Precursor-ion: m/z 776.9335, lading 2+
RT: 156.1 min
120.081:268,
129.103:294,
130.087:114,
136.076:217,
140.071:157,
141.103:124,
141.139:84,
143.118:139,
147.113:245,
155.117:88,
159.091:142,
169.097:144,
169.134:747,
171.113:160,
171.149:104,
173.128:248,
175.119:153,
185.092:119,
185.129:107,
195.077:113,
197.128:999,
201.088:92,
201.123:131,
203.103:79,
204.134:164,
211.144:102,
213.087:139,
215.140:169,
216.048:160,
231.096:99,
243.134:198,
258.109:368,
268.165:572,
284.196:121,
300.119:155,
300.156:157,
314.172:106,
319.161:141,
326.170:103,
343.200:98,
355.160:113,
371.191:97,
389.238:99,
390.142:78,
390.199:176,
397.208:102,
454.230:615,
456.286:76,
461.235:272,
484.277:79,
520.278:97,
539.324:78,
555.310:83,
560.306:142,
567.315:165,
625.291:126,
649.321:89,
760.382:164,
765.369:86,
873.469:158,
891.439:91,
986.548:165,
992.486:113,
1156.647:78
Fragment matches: 147.113 is y1+ +K | 204.134 is y2+ +G | 319.161 is y3+ +D | 390.199 is y4+ +A | 461.235 is y5+ +A | 560.306 is y6+ +V | 760.382 is y8+ +AE | 873.469 is y9+ +L | 986.548 is y10+ +I | 1156.647 is y12+ +GI | 197.128 is b2+ +[Delta:H(2)C(2)]-VA | 268.165 is b3+ +A | 397.208 is b4+ +E | 454.230 is b5+ +G | 567.315 is b6+ +I | 129.103 is y1-H2O+ | 130.087 is y1-NH3+ | 169.134 is a2+ | 143.118 is GI-CO internal | 171.113 is GI internal | 185.129 is LA internal | 201.088 is AE internal | 258.109 is AEG internal | 284.196 is GII internal | 300.156 is EGI internal | 314.172 is LAE internal | 371.191 is AEGI internal
Call: [Delta:H(2)C(2)]-VAAEGIILAEVAADGK (strong)
Mass error: +1.0 ppm | Backbone bonds with an ion: 13 of 15 | Protein: Elongation factor Ts (tsf, B4F2D2) | Protein positions: 56-71 | Taxon: Proteus mirabilis

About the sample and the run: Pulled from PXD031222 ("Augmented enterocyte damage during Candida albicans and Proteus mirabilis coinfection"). Species in the dataset: Candida albicans and Proteus mirabilis HI4320. Recorded for this sample: strain: HI4320; medium: KBM cell culture medium; treatment: none (unconditioned medium); time: 5 h. Proteins were proteolysed with trypsin. Instrument for these spectra: Q Exactive HF.